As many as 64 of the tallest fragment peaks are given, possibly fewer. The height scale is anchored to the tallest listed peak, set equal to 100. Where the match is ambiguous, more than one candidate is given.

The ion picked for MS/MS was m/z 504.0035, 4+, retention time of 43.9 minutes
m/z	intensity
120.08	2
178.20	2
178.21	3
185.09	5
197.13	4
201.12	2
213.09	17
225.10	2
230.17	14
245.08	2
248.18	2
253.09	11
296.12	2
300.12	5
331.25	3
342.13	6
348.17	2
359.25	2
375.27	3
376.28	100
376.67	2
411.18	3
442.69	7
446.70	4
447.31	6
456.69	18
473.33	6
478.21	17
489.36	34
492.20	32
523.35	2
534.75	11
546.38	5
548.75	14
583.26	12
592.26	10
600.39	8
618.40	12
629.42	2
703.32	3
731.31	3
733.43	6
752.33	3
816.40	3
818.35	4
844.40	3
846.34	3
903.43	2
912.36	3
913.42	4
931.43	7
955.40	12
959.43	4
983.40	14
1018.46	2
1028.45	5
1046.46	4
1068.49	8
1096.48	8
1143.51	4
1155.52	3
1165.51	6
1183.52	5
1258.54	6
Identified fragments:
y1 376.28
y2 489.36
y3 618.40
y4 733.43
b2 253.09
b6 752.33
b6(2+) 376.67
b7 912.36
b7(2+) 456.69
b8 983.40
b8(2+) 492.20
b9 1096.48
b9(2+) 548.75
b10 1183.52
b10(2+) 592.26
y1-NH3 359.25
y3-H2O 600.39
b3-H2O 348.17
b10-H2O 1165.51
b10-H2O(2+) 583.26
a2 225.10
a8 955.40
a9 1068.49
a10 1155.52
internal-SP 185.09
internal-LS 201.12
internal-PD 213.09
internal-DE 245.08
internal-SPD 300.12
internal-PDE 342.13
tag ion 230.17
Rank 1: HDLDRDC[+57.0215]ALSPDELK[+229.1629]
Est. probability: 99%
Theoretical neutral mass: 2011.9836 Da; Mass error: +0.6 ppm; Bonds covered: 10 of 14; Protein: Mitochondrial Rho GTPase 1 (Rhot1, Q8BG51); Order not shown by the fragments: H1-D2, L3-D6

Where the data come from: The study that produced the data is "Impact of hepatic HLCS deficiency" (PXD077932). Sample organism: Mus musculus. Digested with trypsin. Acquired on Orbitrap Fusion Lumos with HCD.